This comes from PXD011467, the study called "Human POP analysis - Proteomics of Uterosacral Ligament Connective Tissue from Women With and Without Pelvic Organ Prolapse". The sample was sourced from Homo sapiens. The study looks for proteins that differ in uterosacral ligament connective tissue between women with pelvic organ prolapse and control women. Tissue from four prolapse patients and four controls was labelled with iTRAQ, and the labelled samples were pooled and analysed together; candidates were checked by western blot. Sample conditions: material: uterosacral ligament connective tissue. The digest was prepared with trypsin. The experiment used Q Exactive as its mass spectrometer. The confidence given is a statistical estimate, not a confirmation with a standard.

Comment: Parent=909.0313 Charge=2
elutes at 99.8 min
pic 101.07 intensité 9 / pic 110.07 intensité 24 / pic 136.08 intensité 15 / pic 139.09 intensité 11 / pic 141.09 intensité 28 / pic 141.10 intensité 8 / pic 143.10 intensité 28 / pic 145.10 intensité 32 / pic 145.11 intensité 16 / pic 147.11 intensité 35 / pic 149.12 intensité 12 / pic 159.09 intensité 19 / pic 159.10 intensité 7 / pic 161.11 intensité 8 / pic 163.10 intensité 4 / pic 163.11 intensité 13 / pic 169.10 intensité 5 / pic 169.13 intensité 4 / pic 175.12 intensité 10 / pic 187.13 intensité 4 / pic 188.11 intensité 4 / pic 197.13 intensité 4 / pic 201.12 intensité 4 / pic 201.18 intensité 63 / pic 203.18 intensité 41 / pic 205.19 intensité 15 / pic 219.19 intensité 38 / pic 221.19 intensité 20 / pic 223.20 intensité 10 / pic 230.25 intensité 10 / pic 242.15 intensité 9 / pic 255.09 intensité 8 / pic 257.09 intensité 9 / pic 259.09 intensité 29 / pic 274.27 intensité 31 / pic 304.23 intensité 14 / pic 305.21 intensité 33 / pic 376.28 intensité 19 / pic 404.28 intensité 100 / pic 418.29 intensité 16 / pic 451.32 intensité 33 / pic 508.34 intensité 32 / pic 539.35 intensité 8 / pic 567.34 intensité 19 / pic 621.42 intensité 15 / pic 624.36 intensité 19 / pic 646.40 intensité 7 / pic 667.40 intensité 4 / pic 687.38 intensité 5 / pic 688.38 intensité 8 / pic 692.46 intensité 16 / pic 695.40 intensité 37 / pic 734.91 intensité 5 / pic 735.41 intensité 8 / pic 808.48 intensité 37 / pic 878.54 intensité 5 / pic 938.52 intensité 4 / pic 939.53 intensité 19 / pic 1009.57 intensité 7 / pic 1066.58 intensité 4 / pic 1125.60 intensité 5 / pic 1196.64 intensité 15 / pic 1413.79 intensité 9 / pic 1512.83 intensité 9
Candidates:
- [+304.2054]-VYGALMWALGK[+304.2054] | 99%
PTMs: an iTRAQ 8-plex tag on the N-terminus and an iTRAQ 8-plex tag on K11 | Bonds covered: 10 of 10 | Neutral mass: 1816.048 Da
Interpreted peaks:
pic 101.07 intensité 9 = n/a / pic 110.07 intensité 24 = n/a / pic 136.08 intensité 15 = imm. Y / pic 139.09 intensité 11 = n/a / pic 141.09 intensité 28 = n/a / pic 141.10 intensité 8 = n/a / pic 143.10 intensité 28 = n/a / pic 145.10 intensité 32 = n/a / pic 145.11 intensité 16 = n/a / pic 147.11 intensité 35 = n/a / pic 149.12 intensité 12 = n/a / pic 159.09 intensité 19 = imm. W / pic 159.10 intensité 7 = n/a / pic 161.11 intensité 8 = n/a / pic 163.10 intensité 4 = n/a / pic 163.11 intensité 13 = n/a / pic 169.10 intensité 5 = n/a / pic 169.13 intensité 4 = n/a / pic 175.12 intensité 10 = n/a / pic 187.13 intensité 4 = n/a / pic 188.11 intensité 4 = n/a / pic 197.13 intensité 4 = n/a / pic 201.12 intensité 4 = n/a / pic 201.18 intensité 63 = n/a / pic 203.18 intensité 41 = n/a / pic 205.19 intensité 15 = n/a / pic 219.19 intensité 38 = n/a / pic 221.19 intensité 20 = n/a / pic 223.20 intensité 10 = n/a / pic 230.25 intensité 10 = n/a / pic 242.15 intensité 9 = int GAL / pic 255.09 intensité 8 = n/a / pic 257.09 intensité 9 = n/a / pic 259.09 intensité 29 = n/a / pic 274.27 intensité 31 = n/a / pic 304.23 intensité 14 = n/a / pic 305.21 intensité 33 = n/a / pic 376.28 intensité 19 = a1 / pic 404.28 intensité 100 = b1 / pic 418.29 intensité 16 = n/a / pic 451.32 intensité 33 = y1 / pic 508.34 intensité 32 = y2 / pic 539.35 intensité 8 = a2 / pic 567.34 intensité 19 = b2 / pic 621.42 intensité 15 = y3 / pic 624.36 intensité 19 = b3 / pic 646.40 intensité 7 = n/a / pic 667.40 intensité 4 = a4 / pic 687.38 intensité 5 = n/a / pic 688.38 intensité 8 = n/a / pic 692.46 intensité 16 = y4 / pic 695.40 intensité 37 = b4 / pic 734.91 intensité 5 = n/a / pic 735.41 intensité 8 = n/a / pic 808.48 intensité 37 = b5 / pic 878.54 intensité 5 = y5 / pic 938.52 intensité 4 = n/a / pic 939.53 intensité 19 = b6 / pic 1009.57 intensité 7 = y6 / pic 1066.58 intensité 4 = n/a / pic 1125.60 intensité 5 = b7 / pic 1196.64 intensité 15 = b8 / pic 1413.79 intensité 9 = y10 / pic 1512.83 intensité 9 = n/a